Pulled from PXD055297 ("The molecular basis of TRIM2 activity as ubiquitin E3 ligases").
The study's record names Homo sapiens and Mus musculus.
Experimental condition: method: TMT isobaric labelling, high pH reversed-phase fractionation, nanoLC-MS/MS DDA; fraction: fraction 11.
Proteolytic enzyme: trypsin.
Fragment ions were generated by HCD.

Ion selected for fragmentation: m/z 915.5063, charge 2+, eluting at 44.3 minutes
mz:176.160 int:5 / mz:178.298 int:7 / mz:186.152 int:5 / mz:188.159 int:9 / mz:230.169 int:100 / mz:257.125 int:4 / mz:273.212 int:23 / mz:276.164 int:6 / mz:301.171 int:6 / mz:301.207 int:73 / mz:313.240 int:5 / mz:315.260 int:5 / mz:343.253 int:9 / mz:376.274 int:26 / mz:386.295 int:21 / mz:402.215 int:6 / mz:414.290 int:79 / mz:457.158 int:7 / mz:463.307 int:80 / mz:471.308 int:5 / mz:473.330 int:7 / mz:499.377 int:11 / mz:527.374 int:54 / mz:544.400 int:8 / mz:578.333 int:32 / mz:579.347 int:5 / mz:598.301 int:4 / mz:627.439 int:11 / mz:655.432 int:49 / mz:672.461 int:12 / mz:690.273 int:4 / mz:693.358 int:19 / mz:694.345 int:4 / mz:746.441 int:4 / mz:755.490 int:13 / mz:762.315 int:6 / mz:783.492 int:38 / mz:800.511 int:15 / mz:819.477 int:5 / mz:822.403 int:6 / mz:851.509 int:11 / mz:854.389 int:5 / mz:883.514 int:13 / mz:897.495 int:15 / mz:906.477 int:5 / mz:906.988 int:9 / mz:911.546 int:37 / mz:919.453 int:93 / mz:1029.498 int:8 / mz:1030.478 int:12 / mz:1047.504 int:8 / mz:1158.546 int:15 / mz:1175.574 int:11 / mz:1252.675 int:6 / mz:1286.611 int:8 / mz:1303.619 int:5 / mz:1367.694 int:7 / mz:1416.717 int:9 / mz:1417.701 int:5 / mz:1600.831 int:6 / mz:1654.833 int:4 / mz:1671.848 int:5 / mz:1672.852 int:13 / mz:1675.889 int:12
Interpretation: [+229.1629]-ALLQQQPEDDSK[+229.1629] (prob. 99%)
Elemental formula: C73[13C]8H134N18[15N]2O27
Mass error: +2.4 ppm
Backbone bonds with an ion: 11 of 11
Measured neutral mass: 1828.998 Da
Residues the ladder does not order: none
Labelled peaks:
whole tag 230.169
int QQ 257.125
a1 273.212
b1 301.207
y1 376.274
a2 386.295
b2 414.290
int PEDD 457.158
y2 463.307
a3 499.377
b3 527.374
y3 578.333
a4 627.439
b4 655.432
y4 693.358
b5 783.492
y5 822.403
prec-NH3^2 906.988
b6 911.546
y6 919.453
y7-H2O 1029.498
y7-NH3 1030.478
y7 1047.504
y8-NH3 1158.546
y8 1175.574
b9 1252.675
y9-NH3 1286.611
y9 1303.619
b10 1367.694
y10 1416.717